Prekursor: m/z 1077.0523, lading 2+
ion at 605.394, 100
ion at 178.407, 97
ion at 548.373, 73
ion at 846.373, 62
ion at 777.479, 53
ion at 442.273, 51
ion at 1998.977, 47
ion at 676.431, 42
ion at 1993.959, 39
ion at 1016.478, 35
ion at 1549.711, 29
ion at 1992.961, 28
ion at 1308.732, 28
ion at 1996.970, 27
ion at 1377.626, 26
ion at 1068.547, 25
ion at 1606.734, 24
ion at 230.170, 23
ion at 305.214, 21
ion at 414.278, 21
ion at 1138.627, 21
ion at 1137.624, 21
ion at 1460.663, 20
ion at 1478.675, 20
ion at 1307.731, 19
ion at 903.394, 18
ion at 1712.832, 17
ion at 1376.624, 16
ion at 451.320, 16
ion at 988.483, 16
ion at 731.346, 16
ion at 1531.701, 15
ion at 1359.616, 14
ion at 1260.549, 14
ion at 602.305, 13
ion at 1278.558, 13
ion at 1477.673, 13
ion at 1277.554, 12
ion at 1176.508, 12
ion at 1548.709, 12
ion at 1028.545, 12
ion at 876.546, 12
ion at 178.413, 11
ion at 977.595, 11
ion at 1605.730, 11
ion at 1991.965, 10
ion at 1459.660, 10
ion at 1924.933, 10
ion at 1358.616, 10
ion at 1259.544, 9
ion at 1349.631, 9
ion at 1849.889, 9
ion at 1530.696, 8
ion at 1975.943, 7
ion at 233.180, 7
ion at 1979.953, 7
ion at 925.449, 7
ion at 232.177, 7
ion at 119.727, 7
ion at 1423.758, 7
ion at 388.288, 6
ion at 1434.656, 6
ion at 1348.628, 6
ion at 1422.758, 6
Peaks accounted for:
605.394	y3
548.373	y2
846.373	b4
777.479	y5
442.273	b1
676.431	y4
1016.478	b6
1308.732	y10 isotope
1377.626	b9 isotope
1068.547	parent-NH3++
305.214	cleaved tag
414.278	a1
1138.627	y8 isotope
1137.624	y8
1478.675	b10 isotope
1307.731	y10
903.394	b5
1376.624	b9
451.320	y1
988.483	a6
731.346	b3
1359.616	b9-H2O isotope
602.305	b2
1278.558	b8 isotope
1477.673	b10
1277.554	b8
1176.508	b7
1548.709	b11
876.546	y6
977.595	y7
1605.730	b12
1459.660	b10-H2O
1358.616	b9-H2O
1259.544	b8-H2O
1349.631	a9 isotope
1530.696	b11-H2O
1423.758	y11 isotope
1348.628	a9
1422.758	y11
Top candidate: [+304.2071]-HC[+57.0215]EDGIC[+57.0215]TVTAGPK[+304.2071], 0.99
Modified residues: a TMTpro tag on the N-terminus, carbamidomethylation on C2, carbamidomethylation on C7 and a TMTpro tag on K14 | Chemical formula: C78[13C]14H151N21[15N]4O29S2 | Bonds covered: 13 of 13 | Protein's organism: Homo sapiens

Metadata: Species sampled: Homo sapiens. Sample details: strain: HCT116; material: cell lysate; extract: soluble fraction after 48-58 °C heat gradient; multiplexed treatments: water control, O-acetyl-ADP-ribose, ADP-ribose, nicotinamide, NAD, AMP (1 mM each). The digesting enzyme was trypsin. The peptide ions were fragmented by HCD; the mass spectrometer was Orbitrap Fusion Lumos.